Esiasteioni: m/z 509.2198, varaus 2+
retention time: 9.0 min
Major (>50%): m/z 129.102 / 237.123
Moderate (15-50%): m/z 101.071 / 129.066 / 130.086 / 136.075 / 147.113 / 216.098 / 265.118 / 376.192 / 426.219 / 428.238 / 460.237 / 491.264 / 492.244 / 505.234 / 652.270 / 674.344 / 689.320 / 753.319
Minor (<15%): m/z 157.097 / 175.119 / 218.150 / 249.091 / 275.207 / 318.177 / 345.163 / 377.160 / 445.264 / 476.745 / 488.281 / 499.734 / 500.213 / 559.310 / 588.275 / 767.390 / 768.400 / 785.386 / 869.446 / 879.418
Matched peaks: 136.075: immonium Y, 175.119: y(1), 237.123: a(2), 265.118: b(2), 345.163: y(7)-CH4SO++, 376.192: y(4), 377.160: y(7)++, 500.213: precursor-H2O++, 505.234: y(5), 588.275: y(6)-CH4SO, 652.270: y(6), 689.320: y(7)-CH4SO, 753.319: y(7)
Plausible peptides:
#1 TYTM[Oxidation]EGSGR	secure, 99%
Chemical formula: C40H64N12O17S; Bonds covered: 5 of 8; Protein: Kinesin motor domain-containing protein (AXG93_4413s1040, A0A176W369); Protein positions: 107-115; Measured neutral mass: 1016.425 Da

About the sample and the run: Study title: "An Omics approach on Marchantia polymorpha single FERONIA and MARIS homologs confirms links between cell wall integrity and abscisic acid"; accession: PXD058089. In terms of species, the sample is from Marchantia polymorpha. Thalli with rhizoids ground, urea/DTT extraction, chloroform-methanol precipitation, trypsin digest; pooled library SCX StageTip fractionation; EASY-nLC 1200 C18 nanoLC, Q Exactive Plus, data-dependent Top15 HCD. Conditions of this sample: run type: fraction series; material: thallus with rhizoids; pooled conditions: Tak-1, Tak-2, Mpfer-1, Mpmri-1; extract: strong cation exchange fractionation; fraction: SCX fraction 5. Digest: trypsin. Fragmentation by HCD; spectra measured on Q Exactive Plus.